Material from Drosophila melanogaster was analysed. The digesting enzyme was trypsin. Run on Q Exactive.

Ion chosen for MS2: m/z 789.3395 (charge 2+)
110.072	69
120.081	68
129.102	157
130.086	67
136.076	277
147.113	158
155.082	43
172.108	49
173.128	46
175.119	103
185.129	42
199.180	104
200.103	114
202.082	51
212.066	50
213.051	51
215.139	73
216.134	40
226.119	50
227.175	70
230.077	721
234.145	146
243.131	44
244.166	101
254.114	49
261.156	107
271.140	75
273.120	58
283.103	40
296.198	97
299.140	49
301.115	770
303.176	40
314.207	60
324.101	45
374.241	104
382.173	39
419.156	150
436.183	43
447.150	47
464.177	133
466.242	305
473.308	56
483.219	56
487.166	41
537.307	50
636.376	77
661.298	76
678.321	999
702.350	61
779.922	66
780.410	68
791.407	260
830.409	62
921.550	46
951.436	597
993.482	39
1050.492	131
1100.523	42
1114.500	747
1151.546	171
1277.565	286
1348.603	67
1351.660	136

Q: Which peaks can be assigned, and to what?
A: imm. Y at 136.076, y1 at 175.119, a2 at 202.082, b2-H2O at 212.066, b2-NH3 at 213.051, b2 at 230.077, a3 at 273.120, b3-H2O at 283.103, b3 at 301.115, y2 at 303.176, int. YC[+57.0215] at 324.101, a4 at 436.183, b4-NH3 at 447.150, b4 at 464.177, y3 at 466.242, int. YYC[+57.0215] at 487.166, y5-NH3 at 661.298, y5 at 678.321, y6 at 791.407, y7 at 951.436, y8 at 1114.500, y9 at 1277.565, y10 at 1348.603

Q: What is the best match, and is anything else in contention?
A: {"DNAYYC[+57.0215]IPDYQR": "99%"}

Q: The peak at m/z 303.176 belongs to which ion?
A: Peak at m/z 303.176, assigned y2: the last 2 residues (QR), charge 1+.

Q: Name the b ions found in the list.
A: b2, b3 and b4.

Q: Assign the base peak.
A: The ion y5 gives the peak at m/z 678.321; it corresponds to the last 5 residues (PDYQR), charge 1+.

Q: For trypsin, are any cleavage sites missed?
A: No missed cleavages.